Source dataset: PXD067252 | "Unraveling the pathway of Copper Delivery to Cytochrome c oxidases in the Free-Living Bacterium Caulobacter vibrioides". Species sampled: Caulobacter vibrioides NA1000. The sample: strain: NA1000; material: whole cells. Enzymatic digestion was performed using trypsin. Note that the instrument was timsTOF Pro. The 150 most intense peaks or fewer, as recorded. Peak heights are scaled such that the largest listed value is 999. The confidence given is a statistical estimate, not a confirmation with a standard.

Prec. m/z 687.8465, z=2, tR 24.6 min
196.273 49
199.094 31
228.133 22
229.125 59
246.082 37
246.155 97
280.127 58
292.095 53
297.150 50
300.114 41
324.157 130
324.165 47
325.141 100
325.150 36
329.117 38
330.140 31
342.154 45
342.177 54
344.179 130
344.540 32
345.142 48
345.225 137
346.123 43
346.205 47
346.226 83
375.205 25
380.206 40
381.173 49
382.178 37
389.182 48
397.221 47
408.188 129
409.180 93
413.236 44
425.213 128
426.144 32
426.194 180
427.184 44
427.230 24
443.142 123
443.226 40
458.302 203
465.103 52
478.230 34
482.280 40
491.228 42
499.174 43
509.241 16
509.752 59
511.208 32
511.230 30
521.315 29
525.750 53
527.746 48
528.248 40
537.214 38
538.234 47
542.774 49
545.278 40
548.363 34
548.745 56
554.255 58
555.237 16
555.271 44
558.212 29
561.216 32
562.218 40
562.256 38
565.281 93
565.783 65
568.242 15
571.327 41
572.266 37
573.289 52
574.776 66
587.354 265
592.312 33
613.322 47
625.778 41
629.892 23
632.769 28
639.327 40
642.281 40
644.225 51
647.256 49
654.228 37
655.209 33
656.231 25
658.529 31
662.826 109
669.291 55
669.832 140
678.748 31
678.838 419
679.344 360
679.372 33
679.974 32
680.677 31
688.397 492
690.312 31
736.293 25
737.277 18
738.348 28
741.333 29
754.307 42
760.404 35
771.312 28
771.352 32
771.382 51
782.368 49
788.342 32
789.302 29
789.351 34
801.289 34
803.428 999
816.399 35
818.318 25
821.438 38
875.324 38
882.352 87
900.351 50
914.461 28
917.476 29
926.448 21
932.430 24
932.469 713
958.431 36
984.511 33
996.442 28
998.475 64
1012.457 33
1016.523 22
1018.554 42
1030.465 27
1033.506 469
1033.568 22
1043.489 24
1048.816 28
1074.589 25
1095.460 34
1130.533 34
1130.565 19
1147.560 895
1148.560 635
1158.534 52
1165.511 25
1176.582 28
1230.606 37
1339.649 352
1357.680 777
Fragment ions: {"803.428": "y7", "1147.560": "y10", "932.469": "y8", "1148.560": "y10 iso1", "1033.506": "y9", "678.838": "precursor-H2O 2+", "679.344": "precursor-H2O 2+ iso1", "587.354": "y5", "458.302": "y4", "426.194": "b4-NH3", "345.225": "y3", "425.213": "b4-H2O", "246.155": "y2", "565.281": "y10-H2O 2+", "565.783": "y10-H2O 2+ iso1", "554.255": "b5-H2O", "669.291": "b6-H2O", "342.177": "b3", "900.351": "b8-NH3", "345.142": "NTE internal", "324.165": "b3-H2O", "346.123": "TED internal", "443.226": "b4", "572.266": "b5", "325.150": "b3-NH3", "1130.533": "y10-NH3", "1012.457": "b9-H2O", "788.342": "b7", "914.461": "y8-H2O", "771.312": "b7-NH3", "1030.465": "b9", "228.133": "b2", "555.237": "b5-NH3"}
Best match: QVNTEDTELVAR
Confidence in the match: 0.99
PTMs: none | Molecular formula: C56H95N17O23 | Theoretical neutral mass: 1373.6787 Da | Share of listed intensity explained: 49% | Backbone bonds with an ion: 8 of 11 | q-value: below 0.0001 | Source protein: Ring hydroxylating dioxygenase, alpha-subunit (CCNA_03222, A0A0H3CB50) | Location: 348-359 | Taxon: Caulobacter vibrioides | Measured neutral mass: 1373.678 Da | Residues the ladder does not order: Q1-V2, D6-T7, A11-R12